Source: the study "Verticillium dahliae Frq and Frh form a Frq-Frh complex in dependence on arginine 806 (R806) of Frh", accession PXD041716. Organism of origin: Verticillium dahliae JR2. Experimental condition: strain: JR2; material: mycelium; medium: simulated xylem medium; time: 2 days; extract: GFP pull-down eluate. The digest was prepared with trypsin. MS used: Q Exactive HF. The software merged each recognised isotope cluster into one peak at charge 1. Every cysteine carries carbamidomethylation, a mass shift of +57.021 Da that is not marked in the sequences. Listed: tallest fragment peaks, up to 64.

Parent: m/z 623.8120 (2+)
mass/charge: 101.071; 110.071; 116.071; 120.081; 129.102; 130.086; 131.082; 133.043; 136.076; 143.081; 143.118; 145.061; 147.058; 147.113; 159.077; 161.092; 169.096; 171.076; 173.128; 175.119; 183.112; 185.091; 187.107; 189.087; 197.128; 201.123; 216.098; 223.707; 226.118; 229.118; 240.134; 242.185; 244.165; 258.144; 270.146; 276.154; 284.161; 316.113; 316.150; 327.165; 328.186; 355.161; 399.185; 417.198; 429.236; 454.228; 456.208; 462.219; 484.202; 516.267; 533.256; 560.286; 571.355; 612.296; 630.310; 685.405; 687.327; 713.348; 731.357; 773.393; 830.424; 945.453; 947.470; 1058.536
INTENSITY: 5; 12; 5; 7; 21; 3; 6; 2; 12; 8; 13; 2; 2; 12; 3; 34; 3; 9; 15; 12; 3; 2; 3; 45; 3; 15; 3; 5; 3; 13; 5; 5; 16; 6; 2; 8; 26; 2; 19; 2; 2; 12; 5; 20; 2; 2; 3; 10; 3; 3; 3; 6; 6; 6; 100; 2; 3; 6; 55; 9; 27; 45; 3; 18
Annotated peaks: 129.102 (y1-H2O); 130.086 (y1-NH3); 147.113 (y1); 161.092 (a2); 169.096 (internal PA); 171.076 (b2-H2O); 173.128 (internal SL-CO); 183.112 (internal SL-H2O); 189.087 (b2); 201.123 (internal SL); 226.118 (internal PAG); 229.118 (internal LD); 258.144 (y2-H2O); 270.146 (internal TPA); 276.154 (y2); 284.161 (b3-H2O); 316.113 (internal GEE); 316.150 (internal SLD); 327.165 (internal TPAG); 328.186 (internal LDV); 355.161 (internal PAGE); 399.185 (b4-H2O); 417.198 (b4); 429.236 (internal LDVT); 462.219 (y4); 484.202 (internal PAGEE); 516.267 (b5); 533.256 (y5); 612.296 (y6-H2O); 630.310 (y6); 713.348 (y7-H2O); 731.357 (y7); 830.424 (y8); 945.453 (y9); 1058.536 (y10)
Sequences that fit: {"TSLDVTPAGEEK": "confident"}
Modified residues: none; Calculated mass: 1245.6089 Da; Explained intensity: 77%; Order not fixed by the main ion series: T1-S2, G9-E10